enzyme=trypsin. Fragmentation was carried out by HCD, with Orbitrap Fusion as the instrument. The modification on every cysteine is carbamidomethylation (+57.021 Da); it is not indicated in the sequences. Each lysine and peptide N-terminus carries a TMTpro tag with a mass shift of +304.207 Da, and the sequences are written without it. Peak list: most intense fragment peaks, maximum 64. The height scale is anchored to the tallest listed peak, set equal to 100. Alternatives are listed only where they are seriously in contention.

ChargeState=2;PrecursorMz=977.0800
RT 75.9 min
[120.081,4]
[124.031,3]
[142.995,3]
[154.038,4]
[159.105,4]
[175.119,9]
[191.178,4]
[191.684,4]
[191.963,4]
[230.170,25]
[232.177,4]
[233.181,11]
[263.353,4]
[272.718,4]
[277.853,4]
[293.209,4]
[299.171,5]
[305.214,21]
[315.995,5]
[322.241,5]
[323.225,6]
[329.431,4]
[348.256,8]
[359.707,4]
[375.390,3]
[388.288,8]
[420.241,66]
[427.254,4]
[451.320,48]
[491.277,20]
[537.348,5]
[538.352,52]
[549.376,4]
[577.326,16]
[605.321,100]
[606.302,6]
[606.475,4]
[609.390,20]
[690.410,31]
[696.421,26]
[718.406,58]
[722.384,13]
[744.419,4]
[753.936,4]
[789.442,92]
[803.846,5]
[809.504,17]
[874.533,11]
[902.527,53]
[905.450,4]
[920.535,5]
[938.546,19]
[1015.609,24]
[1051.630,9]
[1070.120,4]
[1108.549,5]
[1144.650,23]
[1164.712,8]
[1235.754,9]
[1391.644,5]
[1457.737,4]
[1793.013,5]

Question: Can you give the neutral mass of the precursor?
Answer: The neutral mass is 1952.145 Da, from (m/z − 1.00728) × 2.

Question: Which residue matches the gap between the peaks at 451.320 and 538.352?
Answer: For a gap of 87.032, the match is serine (S), with residue mass 87.032.

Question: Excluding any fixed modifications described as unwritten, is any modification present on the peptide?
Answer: No modifications to list.

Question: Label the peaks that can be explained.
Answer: 451.320 (y1 +K), 538.352 (y2 +S), 609.390 (y3 +A), 696.421 (y4 +S), 809.504 (y5 +L), 938.546 (y6 +E), 1051.630 (y7 +L), 1164.712 (y8 +L), 1235.754 (y9 +A), 420.241 (b1 +D), 491.277 (b2 +A), 605.321 (b3 +N), 718.406 (b4 +I), 789.442 (b5 +A), 902.527 (b6 +L), 1015.609 (b7 +L), 1144.650 (b8 +E), 920.535 (y6-H2O), 577.326 (a3), 690.410 (a4), 874.533 (a6), 299.171 (internal ANI), 427.254 (internal ALLE), 305.214 (whole tag)

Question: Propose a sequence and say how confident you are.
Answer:
1. DANIALLELSASK, high